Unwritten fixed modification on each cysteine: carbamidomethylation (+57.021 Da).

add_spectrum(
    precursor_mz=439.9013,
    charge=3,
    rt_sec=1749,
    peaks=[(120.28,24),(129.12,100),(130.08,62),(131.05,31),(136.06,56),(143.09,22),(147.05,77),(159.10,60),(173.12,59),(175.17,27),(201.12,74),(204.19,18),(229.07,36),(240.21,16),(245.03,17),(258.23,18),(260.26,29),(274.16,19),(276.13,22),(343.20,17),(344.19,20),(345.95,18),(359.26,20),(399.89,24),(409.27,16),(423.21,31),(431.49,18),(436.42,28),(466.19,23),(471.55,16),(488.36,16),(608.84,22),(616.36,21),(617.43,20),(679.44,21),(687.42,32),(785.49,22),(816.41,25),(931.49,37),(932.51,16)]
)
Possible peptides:
1) TGDLDEAKEVLK (99%)
Modifications: none; Precursor mass error: -0.2 ppm; Matched intensity: 44%; Bond coverage: 11 of 11; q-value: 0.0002; Observed mass: 1316.682 Da; Stretches of unproven order: none
Matched peaks: 147.05 = y1 +K; 260.26 = y2 +L; 359.26 = y3 +V; 488.36 = y4 +E; 616.36 = y5 +K; 687.42 = y6 +A; 344.19 = y6++; 816.41 = y7 +E; 931.49 = y8 +D; 466.19 = y8++; 608.84 = y11++ +GDL; 159.10 = b2 +TG; 274.16 = b3 +D; 129.12 = y1-H2O; 399.89 = y7-H2O++; 932.51 = y8 iso1

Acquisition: Sample species: Arabidopsis thaliana. The sample: treatment: mock; material: seedlings; time: 2 h treatment; extract: anti-GFP immunoprecipitate, MAKR5 gel band 60-100 kDa. Peptides were produced with trypsin as the protease. Measurements were performed with Orbitrap Fusion as the instrument. Fragment m/z values are accurate only to about 0.5.